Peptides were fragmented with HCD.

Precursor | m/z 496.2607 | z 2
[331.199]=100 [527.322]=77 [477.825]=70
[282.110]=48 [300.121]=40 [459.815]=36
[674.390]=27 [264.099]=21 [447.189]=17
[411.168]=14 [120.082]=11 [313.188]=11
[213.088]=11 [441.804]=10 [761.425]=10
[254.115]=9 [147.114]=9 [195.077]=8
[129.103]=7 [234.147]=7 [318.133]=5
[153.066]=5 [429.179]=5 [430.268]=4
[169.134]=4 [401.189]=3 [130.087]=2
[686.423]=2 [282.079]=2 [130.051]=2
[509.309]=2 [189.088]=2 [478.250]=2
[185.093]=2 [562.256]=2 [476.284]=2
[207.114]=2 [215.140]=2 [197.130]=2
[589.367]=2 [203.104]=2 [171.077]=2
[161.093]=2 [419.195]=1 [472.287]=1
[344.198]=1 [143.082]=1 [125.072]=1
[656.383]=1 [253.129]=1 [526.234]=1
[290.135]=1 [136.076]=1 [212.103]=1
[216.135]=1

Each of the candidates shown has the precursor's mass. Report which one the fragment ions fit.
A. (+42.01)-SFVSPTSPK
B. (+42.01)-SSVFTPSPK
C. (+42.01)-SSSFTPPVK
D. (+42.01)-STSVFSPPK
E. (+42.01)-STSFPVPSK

E - (+42.01)-STSFPVPSK. Counting the matched b and y ions gives 3 for A, 3 for B, 2 for C, 5 for D and 10 for E.

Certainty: very high, 99%
Fragment assignments: 331.20 y3, 527.32 y5, 300.12 b3-H2O, 674.39 y6, 447.19 b4-H2O, 120.08 Imm-F, 313.19 y3-H2O, 213.09 b2-H2O, 761.43 y7, 147.11 y1, 129.10 y1-H2O, 234.15 y2, 318.13 b3, 430.27 y4, 169.13 int. PV-CO, 130.09 y1-NH3, 130.05 b1, 509.31 y5-H2O, 189.09 int. TS, 185.09 int. PS, 562.26 b5, 197.13 int. PV, 203.10 a2, 171.08 int. TS-H2O, 161.09 int. TS-CO, 344.20 int. FPV, 656.38 y6-H2O, 290.14 a3, 216.14 y2-H2O